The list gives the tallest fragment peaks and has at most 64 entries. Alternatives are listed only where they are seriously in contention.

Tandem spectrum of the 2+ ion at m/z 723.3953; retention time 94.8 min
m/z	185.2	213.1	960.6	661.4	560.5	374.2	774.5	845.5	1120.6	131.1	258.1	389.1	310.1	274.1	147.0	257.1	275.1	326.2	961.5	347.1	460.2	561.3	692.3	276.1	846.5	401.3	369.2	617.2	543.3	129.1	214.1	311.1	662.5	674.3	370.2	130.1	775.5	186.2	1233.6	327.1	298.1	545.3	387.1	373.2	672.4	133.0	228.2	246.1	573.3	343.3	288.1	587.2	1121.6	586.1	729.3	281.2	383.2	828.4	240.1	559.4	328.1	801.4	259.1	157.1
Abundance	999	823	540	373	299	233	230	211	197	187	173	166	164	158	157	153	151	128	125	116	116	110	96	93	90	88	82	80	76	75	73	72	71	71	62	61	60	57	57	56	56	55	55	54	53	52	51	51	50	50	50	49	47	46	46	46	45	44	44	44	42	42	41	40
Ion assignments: y1 +K 147.0, y2 +Q 275.1, y3 +V 374.2, y4 +W 560.5, y5 +T 661.4, y6 +L 774.5, y7 +A 845.5, y8 +D 960.6, y9 +C(cam) 1120.6, y10 +L 1233.6, y10++ 617.2, b2 +LV 213.1, b3 +L 326.2, b6 +C(cam)DA 672.4, y1-H2O 129.1, y2-H2O 257.1, y2-NH3 258.1, y4-NH3 543.3, y7-NH3 828.4, a2 185.2, a5 573.3, y4 isotope 561.3, y5 isotope 662.5, y6 isotope 775.5, y7 isotope 846.5, y8 isotope 961.5, y9 isotope 1121.6
Possible sequences: {"LVLC(cam)DALTWVQK": "secure, 99%"}
Modifications: carbamidomethylation on C4; Chemical formula: C66H108N16O18S; Calculated mass: 1444.7748 Da; Precursor mass error: +0.8 ppm; Protein match: Probable cytosol aminopeptidase (pepA, A0A7Y7QU81); Protein positions: 340-351; Residues the ladder does not order: L1-V2

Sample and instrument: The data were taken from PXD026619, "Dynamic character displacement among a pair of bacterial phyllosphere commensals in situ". Organisms in this study: Rhizobium sp. Leaf68 and Sphingomonas sp. Leaf257. The digesting enzyme was trypsin. Peptides were fragmented with HCD and the spectra were recorded on Orbitrap Fusion. Fragment tolerance: 0.5 m/z.